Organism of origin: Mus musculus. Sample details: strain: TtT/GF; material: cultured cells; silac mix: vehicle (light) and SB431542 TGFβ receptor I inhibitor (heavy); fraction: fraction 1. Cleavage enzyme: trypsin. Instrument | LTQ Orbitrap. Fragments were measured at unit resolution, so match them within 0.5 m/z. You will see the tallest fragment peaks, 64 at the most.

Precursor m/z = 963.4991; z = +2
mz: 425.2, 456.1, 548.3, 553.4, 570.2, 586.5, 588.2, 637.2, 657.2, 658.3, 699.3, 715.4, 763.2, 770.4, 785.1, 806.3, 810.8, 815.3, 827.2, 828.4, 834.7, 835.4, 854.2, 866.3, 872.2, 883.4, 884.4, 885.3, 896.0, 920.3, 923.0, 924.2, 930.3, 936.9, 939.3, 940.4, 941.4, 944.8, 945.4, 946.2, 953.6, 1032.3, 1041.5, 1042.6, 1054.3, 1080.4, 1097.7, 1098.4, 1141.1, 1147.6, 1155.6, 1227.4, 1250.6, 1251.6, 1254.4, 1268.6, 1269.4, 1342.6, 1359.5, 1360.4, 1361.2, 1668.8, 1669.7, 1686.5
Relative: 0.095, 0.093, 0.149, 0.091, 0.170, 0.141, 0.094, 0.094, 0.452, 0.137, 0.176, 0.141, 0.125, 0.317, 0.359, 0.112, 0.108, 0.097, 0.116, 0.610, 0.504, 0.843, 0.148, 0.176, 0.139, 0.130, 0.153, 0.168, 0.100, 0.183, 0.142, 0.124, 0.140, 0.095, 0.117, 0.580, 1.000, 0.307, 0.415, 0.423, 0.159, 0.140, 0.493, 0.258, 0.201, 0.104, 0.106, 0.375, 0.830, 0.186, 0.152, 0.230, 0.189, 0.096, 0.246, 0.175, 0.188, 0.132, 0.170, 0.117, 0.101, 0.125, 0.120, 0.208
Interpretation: AIVDC[+57.0215]IISIIEENSESK[+6.0201]
Estimated probability: 0.99
Modified residues: carbamidomethylation on C5 and a heavy SILAC label on K17; Elemental formula: C75[13C]6H138N20O31S; Monoisotopic mass: 1924.9759 Da; Matched intensity: 34%; Bonds covered: 9 of 16; Protein match: Coatomer subunit gamma-1 (Copg1, Q9QZE5); Protein's organism: Mus musculus; Measured neutral mass: 1924.984 Da
Interpreted peaks:
ion	m/z
y8	941.4
y10	1141.1
y7	828.4
b10	1098.4
b7	785.1
y11	1254.4
b11	1227.4
b15	1686.5
y9	1054.3
y6	699.3
y5	570.2
b8-H2O	854.2
b8	872.2
y8-NH3	924.2
b10-H2O	1080.4
y4	456.1